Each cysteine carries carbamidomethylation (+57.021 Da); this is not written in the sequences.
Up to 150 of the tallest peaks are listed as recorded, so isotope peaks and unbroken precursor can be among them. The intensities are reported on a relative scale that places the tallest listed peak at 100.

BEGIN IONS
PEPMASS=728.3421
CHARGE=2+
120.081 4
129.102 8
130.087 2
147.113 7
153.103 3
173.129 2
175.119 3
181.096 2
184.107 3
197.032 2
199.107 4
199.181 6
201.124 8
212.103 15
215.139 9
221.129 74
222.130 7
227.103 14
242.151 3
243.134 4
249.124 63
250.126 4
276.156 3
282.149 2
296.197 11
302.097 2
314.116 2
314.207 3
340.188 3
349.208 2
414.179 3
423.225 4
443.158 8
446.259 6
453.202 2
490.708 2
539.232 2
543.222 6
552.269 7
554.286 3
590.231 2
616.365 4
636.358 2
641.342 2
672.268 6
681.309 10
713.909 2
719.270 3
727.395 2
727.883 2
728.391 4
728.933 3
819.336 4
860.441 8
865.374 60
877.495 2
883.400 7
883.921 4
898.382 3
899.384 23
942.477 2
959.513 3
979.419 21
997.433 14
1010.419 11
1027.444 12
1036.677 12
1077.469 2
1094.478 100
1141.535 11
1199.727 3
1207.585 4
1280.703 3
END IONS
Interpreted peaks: 1094.478 [y8], 221.129 [a2], 249.124 [b2], 865.374 [y6-18], 979.419 [y7-18], 212.103 [int. PN], 997.433 [y7], 681.309 [y5], 129.102 [y1-18], 147.113 [y1], 222.130 [a2 isotope], 552.269 [y4], 672.268 [int. PNW[Oxidation]EE], 543.222 [int. PNW[Oxidation]E], 250.126 [b2 isotope], 120.081 [F immonium], 423.225 [y3], 819.336 [int. PNW[Oxidation]EEF], 414.179 [int. PNW[Oxidation]], 184.107 [int. PN-28], 276.156 [y2], 1077.469 [y8-17], 539.232 [y8-17^2], 490.708 [y7-17^2], 130.087 [y1-17]
Best match: TFIPNW[Oxidation]EEFEK [0.75]; else other [0.25]
Measured neutral mass: 1454.670 Da

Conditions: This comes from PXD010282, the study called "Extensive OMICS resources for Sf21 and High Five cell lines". Species in the dataset: Spodoptera frugiperda and Trichoplusia ni. Recorded for this sample: strain: High Five; material: cells; extract: tryptic peptides, high pH reversed-phase prefractionated; method: MaxQuant Andromeda peak list, HCD FTMS. Cleaved with trypsin. Fragment peaks have been charge-reduced to 1+ wherever their charge could be determined.